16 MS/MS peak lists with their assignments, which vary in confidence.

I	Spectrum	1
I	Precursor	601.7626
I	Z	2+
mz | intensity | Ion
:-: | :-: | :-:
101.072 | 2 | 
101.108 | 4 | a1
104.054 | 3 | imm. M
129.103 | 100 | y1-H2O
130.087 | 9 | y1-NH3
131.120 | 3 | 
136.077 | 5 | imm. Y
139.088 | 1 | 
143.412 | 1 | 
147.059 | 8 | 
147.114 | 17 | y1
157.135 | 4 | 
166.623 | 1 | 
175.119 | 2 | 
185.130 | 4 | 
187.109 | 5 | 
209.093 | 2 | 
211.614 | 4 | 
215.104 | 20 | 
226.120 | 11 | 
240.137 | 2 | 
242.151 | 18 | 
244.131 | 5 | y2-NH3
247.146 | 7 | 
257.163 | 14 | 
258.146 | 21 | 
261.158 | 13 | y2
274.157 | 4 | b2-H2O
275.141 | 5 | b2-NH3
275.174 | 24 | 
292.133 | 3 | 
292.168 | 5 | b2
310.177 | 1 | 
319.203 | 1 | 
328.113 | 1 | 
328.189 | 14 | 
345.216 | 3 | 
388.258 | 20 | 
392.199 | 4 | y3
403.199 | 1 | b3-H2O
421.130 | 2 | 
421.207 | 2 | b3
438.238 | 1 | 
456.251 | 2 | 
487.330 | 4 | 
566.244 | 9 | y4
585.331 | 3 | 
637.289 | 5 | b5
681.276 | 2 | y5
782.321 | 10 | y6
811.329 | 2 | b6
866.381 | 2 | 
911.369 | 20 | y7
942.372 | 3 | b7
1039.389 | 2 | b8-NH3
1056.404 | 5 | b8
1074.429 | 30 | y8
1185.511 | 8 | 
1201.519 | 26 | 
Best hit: KYETDC[+71.0371]MNK, fairly high, 90%
Protein: Uncharacterized protein YppF (yppF, P50834) | Observed mass: 1201.511 Da

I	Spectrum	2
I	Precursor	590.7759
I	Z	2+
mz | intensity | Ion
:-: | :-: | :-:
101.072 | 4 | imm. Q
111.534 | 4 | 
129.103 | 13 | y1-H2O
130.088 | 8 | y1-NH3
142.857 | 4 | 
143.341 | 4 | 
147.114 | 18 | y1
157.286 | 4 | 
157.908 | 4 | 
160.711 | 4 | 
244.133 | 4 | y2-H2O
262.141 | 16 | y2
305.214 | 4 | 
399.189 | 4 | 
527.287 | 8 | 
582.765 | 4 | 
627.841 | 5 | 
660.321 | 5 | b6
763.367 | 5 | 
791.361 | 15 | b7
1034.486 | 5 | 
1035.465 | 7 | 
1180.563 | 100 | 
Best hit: RVESMGMQDK, fairly high, 90%
Protein: Transcription termination/antitermination protein NusG (nusG, Q06795) | Observed mass: 1179.537 Da | Residues whose order the peaks leave open: R1-G6

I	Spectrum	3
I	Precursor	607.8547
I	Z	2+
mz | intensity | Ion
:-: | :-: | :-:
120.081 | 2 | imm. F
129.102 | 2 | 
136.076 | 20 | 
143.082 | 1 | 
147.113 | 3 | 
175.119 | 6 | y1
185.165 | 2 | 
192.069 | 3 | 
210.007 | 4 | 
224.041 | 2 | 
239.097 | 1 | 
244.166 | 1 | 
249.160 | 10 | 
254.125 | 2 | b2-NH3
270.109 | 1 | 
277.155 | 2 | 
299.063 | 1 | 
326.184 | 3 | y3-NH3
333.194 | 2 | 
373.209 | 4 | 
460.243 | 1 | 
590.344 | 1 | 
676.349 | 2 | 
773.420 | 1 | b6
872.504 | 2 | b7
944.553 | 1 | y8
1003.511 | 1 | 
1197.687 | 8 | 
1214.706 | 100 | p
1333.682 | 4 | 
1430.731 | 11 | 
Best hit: NRELLFVPAR, fairly high, 90%
Protein: Central glycolytic genes regulator (cggR, O32253) | Observed mass: 1213.695 Da | Residues whose order the peaks leave open: N1-R2, E3-F6, P8-A9

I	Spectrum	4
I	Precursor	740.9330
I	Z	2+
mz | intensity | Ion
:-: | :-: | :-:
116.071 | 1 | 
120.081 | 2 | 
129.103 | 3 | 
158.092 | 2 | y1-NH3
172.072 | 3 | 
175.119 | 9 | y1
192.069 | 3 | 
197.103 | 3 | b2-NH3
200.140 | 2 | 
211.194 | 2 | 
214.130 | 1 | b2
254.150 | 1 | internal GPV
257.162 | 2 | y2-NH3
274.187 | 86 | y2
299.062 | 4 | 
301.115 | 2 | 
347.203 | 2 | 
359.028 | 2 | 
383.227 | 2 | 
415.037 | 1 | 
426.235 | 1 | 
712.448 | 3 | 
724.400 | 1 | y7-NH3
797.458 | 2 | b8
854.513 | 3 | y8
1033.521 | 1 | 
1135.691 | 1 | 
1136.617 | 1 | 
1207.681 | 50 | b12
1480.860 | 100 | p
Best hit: GRVSQVLGPVVDVR, fairly high, 90%
Protein: ATP synthase subunit beta (atpD, P37809) | Observed mass: 1479.851 Da | Residues whose order the peaks leave open: G1-R2, V3-V6, L7-G8, P9-D12

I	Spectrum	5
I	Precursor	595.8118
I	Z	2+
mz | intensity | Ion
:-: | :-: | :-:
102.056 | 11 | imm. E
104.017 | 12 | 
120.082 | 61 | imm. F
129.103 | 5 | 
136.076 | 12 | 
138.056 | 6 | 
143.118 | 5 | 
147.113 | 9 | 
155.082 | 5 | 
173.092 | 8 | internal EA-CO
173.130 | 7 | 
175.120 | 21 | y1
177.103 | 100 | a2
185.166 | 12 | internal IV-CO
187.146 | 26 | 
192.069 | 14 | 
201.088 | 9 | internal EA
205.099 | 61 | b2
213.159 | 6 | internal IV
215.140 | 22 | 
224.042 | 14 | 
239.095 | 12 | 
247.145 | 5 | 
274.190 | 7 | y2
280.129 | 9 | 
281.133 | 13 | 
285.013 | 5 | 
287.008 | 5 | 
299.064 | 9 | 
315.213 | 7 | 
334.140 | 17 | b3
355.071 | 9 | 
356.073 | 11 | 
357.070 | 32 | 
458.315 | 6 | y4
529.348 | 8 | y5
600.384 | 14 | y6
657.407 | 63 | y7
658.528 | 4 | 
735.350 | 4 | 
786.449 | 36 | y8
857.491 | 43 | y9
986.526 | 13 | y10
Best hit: GFEAEGAAAIVR, high, 99%
Protein: Threonine synthase (thrC, P04990) | Observed mass: 1189.609 Da | Residues whose order the peaks leave open: G1-F2, A9-I10

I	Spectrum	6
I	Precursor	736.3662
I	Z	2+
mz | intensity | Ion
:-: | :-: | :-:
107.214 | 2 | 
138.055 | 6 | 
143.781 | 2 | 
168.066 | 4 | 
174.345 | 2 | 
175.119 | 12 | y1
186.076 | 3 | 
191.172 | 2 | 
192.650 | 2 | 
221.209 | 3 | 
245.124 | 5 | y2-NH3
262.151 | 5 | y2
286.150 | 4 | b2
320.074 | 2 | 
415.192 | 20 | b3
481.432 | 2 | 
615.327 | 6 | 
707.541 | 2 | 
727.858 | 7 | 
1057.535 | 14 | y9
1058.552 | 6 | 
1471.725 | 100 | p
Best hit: REEPQQQNTVSR, fairly high, 90%
Protein: Cell division protein FtsZ (ftsZ, P17865) | Observed mass: 1470.718 Da | Residues whose order the peaks leave open: R1-E2, P4-V10

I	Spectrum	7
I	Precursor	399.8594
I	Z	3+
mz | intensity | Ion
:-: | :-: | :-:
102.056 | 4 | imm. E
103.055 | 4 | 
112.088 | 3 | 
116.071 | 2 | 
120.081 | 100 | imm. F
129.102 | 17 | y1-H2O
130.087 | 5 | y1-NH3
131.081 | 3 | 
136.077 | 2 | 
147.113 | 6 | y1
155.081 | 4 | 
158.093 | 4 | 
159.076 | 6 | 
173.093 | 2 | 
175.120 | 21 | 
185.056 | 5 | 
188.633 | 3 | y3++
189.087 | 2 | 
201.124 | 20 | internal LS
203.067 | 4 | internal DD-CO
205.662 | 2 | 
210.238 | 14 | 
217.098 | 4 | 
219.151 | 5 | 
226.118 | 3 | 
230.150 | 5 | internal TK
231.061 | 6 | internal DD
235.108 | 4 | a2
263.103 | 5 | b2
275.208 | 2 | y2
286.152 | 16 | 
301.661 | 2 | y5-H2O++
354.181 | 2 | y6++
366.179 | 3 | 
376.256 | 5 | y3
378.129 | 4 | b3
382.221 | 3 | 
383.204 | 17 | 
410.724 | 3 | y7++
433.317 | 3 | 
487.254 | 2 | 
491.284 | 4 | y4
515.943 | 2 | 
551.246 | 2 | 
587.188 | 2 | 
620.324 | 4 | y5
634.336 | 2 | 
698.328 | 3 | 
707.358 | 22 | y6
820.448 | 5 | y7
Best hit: FDDLSEDTKK, high, 99%
Protein: Carboxypeptidase 1 (ypwA, P50848) | Observed mass: 1196.556 Da | Residues whose order the peaks leave open: F1-D2

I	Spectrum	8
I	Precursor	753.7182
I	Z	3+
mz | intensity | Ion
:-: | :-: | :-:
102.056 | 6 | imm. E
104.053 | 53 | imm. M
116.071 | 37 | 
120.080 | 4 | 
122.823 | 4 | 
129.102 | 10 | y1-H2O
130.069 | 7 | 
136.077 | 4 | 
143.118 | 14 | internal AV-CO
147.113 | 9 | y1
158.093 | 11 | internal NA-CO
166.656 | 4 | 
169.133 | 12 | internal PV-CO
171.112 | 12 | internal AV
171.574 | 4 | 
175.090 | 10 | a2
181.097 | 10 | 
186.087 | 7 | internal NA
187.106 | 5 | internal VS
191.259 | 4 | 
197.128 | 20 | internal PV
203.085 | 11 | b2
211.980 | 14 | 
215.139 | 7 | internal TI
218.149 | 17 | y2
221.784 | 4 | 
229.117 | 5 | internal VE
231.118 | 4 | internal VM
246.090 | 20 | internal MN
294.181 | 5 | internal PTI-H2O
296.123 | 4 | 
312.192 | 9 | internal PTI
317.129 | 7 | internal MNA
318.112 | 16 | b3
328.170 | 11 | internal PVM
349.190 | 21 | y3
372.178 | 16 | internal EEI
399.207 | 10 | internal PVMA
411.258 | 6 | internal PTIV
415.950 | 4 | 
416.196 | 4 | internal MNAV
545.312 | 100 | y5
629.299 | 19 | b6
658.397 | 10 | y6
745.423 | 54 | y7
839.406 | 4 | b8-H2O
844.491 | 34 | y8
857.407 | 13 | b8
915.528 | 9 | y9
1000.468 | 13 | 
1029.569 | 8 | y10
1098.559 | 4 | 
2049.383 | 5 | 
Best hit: MADPTIVEEIMNAVSIPVMAK, high, 99%
Protein: Pyridoxal 5'-phosphate synthase subunit PdxS (pdxS, A0AAX3RLB4) | Observed mass: 2258.133 Da | Residues whose order the peaks leave open: M1-A2, P4-I6, V7-E8, E9-M11, P17-V18

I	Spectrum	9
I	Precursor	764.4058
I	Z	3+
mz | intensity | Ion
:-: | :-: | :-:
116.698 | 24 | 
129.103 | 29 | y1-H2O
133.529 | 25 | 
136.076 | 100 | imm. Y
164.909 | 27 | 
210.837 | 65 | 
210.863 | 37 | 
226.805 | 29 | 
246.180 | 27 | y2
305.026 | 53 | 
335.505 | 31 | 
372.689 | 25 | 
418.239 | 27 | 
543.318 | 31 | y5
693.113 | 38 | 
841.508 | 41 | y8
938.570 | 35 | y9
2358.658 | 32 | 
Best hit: DGRFIETVGTYNPVAKPAEVK, low, 60%
Observed mass: 2290.196 Da

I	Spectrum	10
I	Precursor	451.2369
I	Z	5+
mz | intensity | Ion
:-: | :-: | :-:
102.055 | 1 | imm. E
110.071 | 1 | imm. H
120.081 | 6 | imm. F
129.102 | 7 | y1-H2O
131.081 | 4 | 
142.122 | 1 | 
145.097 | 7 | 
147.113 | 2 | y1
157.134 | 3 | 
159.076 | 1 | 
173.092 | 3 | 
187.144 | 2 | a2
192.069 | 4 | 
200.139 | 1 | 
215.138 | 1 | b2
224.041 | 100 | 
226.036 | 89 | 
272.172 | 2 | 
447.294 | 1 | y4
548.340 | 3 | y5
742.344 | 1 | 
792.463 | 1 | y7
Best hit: ITALSVHVHDEEEPFTTAKK, fairly high, 90%
Protein: Uncharacterized protein YvlB (yvlB, O34628) | Observed mass: 2251.148 Da | Residues whose order the peaks leave open: I1-T2, A3-E13, P14-F15, T17-K19

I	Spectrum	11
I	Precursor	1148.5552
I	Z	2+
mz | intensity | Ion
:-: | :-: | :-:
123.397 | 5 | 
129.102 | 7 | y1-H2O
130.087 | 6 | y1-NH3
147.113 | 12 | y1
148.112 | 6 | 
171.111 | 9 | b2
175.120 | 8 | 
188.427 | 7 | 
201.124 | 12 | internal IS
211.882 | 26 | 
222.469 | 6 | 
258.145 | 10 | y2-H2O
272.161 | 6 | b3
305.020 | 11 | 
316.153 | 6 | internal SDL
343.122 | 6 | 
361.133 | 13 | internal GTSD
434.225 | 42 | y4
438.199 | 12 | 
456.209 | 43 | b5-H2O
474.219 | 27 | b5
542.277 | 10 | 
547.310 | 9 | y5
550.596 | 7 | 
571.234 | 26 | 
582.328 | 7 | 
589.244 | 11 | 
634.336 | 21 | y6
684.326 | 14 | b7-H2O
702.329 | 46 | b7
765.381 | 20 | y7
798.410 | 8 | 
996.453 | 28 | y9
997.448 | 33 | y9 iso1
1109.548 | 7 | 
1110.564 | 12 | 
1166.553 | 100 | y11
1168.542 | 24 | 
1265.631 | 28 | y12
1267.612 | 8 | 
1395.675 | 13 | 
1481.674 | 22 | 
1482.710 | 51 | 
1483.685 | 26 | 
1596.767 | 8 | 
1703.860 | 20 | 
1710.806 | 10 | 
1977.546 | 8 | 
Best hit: LGTSDLDISEVGLGC[+71.0371]MSLGTEK, fairly high, 90%
Protein: Uncharacterized oxidoreductase YqkF (yqkF, P54569) | Observed mass: 2295.096 Da

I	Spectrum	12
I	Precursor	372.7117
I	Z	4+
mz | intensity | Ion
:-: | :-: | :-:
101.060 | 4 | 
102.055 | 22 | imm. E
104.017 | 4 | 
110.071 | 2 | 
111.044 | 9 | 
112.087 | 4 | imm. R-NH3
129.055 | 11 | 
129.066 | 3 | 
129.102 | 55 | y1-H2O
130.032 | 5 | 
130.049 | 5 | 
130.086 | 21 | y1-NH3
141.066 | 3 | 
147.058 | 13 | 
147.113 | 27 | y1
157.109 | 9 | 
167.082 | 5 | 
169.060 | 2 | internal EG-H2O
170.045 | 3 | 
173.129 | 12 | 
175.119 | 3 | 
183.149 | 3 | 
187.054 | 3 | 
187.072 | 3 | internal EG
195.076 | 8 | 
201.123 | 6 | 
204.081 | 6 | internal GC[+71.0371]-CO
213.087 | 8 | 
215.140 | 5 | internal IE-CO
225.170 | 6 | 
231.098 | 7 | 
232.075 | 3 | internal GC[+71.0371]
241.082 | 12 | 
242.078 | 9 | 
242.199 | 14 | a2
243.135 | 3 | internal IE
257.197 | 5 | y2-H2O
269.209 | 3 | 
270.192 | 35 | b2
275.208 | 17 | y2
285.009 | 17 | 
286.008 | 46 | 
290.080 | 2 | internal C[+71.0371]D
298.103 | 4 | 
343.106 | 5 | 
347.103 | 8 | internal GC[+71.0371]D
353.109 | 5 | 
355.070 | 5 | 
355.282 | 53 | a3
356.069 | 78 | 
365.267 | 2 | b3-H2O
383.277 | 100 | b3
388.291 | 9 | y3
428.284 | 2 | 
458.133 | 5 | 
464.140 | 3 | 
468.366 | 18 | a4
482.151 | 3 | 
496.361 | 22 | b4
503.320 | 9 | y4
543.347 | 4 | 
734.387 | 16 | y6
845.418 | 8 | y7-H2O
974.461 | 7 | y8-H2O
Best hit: RLLIEEGC[+71.0371]DIKK, fairly high, 90%
Protein: Succinate--CoA ligase [ADP-forming] subunit beta (sucC, P80886) | Observed mass: 1486.818 Da

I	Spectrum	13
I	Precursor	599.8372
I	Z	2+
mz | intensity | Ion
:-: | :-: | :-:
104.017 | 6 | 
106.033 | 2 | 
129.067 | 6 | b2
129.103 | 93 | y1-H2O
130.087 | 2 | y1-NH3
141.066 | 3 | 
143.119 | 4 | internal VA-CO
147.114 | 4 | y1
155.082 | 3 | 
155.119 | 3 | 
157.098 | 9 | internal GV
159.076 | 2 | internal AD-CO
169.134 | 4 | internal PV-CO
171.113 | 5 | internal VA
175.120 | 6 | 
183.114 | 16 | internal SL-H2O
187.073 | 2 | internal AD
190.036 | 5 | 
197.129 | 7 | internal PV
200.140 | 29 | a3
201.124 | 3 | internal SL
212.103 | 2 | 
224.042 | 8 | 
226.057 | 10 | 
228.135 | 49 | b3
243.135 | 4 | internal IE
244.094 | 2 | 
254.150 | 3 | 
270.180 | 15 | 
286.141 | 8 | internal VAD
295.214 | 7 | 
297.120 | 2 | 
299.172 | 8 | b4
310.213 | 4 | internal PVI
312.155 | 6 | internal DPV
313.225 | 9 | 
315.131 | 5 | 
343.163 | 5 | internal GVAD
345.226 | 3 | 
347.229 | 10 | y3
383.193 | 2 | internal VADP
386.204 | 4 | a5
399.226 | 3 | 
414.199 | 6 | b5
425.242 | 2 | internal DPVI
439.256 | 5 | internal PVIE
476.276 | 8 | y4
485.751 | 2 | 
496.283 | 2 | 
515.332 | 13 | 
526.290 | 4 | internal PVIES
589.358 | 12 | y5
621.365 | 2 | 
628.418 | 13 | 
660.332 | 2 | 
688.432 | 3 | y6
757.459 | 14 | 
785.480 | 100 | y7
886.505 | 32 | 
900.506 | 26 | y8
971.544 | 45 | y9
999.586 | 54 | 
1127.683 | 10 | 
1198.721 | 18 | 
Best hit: AGVADPVIESLK, high, 99%
Protein: Choline dehydrogenase (gbsB, P71017) | Observed mass: 1197.660 Da | Residues whose order the peaks leave open: A1-G2, S10-L11

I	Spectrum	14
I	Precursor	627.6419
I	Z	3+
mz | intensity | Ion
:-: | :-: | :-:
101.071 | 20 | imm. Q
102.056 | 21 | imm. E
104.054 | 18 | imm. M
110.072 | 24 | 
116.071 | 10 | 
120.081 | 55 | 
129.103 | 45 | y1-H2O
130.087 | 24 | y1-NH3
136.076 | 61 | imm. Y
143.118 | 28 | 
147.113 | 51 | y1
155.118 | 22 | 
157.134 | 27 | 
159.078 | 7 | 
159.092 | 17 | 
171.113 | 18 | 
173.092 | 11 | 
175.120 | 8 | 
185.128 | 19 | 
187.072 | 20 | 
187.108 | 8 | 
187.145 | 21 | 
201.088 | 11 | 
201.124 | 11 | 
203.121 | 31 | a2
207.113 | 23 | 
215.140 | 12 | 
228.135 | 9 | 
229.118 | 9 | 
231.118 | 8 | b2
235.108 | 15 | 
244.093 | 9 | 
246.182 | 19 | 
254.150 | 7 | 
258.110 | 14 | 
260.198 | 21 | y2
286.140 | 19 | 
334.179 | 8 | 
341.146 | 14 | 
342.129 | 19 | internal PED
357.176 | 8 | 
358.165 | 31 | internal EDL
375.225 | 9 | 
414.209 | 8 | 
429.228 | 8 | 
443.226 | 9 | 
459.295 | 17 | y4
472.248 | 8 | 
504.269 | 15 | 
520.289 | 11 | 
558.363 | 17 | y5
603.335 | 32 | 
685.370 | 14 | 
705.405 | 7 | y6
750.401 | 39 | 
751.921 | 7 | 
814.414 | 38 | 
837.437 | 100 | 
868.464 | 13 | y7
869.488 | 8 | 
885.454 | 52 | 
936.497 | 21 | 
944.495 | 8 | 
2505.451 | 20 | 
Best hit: VMQPEDLAEYM[Oxidation]VAQLK, fairly high, 90%
Protein: Uncharacterized oxidoreductase YoxD (yoxD, P14802) | Observed mass: 1879.904 Da | Residues whose order the peaks leave open: V1-M2, Q3-E9, A13-Q14

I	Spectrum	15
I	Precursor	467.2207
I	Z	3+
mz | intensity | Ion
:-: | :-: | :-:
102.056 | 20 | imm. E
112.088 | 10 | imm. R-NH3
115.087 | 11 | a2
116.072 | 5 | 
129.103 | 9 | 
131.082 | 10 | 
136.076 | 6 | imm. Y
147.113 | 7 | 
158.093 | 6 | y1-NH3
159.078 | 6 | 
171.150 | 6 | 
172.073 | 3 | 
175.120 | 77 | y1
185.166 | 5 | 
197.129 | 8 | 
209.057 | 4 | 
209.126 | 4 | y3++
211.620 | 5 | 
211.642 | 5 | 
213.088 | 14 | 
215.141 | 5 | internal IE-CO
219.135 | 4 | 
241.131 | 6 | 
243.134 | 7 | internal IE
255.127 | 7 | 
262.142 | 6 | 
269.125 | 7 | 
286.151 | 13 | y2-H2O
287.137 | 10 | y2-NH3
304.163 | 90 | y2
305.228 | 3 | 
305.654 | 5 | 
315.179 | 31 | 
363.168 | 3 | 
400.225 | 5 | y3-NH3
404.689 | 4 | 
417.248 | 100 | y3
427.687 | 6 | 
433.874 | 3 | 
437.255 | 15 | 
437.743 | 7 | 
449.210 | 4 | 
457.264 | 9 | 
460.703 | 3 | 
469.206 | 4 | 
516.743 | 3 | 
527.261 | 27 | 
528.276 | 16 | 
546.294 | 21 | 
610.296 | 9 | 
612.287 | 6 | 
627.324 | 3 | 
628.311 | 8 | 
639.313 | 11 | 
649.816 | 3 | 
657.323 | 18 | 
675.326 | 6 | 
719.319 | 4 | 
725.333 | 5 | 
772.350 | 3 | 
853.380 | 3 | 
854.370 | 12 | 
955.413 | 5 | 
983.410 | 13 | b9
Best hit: AAYEANEYAIER, medium, 75%
Observed mass: 1398.640 Da

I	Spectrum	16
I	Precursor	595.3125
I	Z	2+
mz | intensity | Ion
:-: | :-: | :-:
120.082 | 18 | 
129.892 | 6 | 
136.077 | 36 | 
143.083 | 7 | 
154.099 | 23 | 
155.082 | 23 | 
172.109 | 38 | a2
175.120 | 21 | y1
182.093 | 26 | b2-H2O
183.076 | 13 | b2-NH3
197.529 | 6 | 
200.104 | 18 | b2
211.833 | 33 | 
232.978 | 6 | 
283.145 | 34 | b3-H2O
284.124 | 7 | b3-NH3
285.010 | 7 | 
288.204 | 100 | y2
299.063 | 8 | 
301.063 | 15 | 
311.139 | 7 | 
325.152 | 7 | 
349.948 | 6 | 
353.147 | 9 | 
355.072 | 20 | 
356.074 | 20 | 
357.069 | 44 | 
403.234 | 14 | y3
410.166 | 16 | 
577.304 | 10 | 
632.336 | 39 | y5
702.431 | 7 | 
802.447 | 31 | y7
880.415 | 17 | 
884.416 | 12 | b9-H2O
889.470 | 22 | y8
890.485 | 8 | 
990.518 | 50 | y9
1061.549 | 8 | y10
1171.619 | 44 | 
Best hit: QATSGLTQDIR, high, 99%
Protein: Sec-independent protein translocase protein TatAc (tatAc, O31804) | Observed mass: 1188.610 Da | Residues whose order the peaks leave open: G5-L6, T7-Q8

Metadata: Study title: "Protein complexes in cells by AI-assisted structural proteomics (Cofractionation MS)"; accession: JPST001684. Sample organism: Bacillus subtilis subsp. subtilis str. 168. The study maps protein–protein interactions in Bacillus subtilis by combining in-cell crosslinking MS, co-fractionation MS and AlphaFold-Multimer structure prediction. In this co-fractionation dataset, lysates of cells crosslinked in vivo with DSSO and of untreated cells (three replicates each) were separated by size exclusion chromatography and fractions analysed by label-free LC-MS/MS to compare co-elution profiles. Proteolysis: trypsin. Source instrument: Q Exactive.